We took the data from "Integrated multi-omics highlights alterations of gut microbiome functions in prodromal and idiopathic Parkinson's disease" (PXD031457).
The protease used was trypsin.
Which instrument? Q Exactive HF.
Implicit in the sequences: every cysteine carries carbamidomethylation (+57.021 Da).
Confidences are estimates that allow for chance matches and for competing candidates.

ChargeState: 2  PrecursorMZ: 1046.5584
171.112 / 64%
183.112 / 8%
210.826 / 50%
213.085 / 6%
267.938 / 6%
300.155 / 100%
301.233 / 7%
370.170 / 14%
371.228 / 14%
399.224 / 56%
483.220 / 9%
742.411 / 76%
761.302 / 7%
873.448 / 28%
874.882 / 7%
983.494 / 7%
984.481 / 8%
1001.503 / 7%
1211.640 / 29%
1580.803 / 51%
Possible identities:
1. GLEVIPTGNPIQMPAGEQIK | 90%
Matched intensity: 84% | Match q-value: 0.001 | Observed mass: 2091.102 Da
Explained peaks:
mz,ion
300.155,b3+
742.411,y7+
171.112,b2+
399.224,b4+
1580.803,y15+
1211.640,y11+
873.448,y8+
371.228,y3-NH3+
370.170,int(PTGN)
483.220,int(PAGEQ)
984.481,y9-NH3+
1001.503,y9+
983.494,y9-H2O+